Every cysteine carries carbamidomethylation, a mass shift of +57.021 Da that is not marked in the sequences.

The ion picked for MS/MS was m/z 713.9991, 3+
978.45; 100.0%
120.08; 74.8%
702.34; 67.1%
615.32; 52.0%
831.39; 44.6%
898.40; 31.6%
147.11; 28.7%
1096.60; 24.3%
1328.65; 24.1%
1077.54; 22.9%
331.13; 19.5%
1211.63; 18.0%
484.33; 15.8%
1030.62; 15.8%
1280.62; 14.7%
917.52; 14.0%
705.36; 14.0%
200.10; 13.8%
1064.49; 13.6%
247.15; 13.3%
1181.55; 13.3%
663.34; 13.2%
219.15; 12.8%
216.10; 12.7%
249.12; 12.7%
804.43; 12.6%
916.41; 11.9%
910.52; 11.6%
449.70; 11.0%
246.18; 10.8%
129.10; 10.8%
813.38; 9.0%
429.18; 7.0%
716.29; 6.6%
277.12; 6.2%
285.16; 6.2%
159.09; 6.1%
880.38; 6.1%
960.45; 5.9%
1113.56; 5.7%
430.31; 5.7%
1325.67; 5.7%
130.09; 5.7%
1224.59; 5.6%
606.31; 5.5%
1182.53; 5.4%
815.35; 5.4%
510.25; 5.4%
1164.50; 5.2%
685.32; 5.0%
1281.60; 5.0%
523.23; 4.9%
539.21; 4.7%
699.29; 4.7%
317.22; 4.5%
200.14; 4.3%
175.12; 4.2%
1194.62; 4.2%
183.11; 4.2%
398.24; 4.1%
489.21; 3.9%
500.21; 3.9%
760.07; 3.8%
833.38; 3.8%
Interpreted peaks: [(120.08, "imm F"), (129.10, "y1-H2O+"), (130.09, "y1-NH3+"), (147.11, "y1+"), (200.10, "b2+"), (219.15, "internal FV-CO"), (247.15, "internal FV"), (249.12, "internal TF"), (277.12, "internal FE"), (500.21, "b5+"), (685.32, "y6-NH3+"), (702.34, "y6+"), (716.29, "b7+"), (813.38, "y7-H2O+"), (815.35, "b8+"), (831.39, "y7+"), (960.45, "y8-H2O+"), (978.45, "y8+"), (1224.59, "y10+")]
Interpretation: AQDNADTVTFVFESPNQEK - confident, 99%
Elemental formula: C92H138N24O35
Calculated mass: 2138.9756 Da
Mass error: -0.1 ppm
Bonds covered: 9 of 18
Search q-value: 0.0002
Residues whose order the peaks leave open: A1-Q2, D3-A5, D6-T7, F10-V11, S14-E18

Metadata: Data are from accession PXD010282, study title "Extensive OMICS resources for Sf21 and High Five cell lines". Species in the dataset: Spodoptera frugiperda and Trichoplusia ni. Protease: trypsin. Note that fragments of known charge are reported as if singly charged.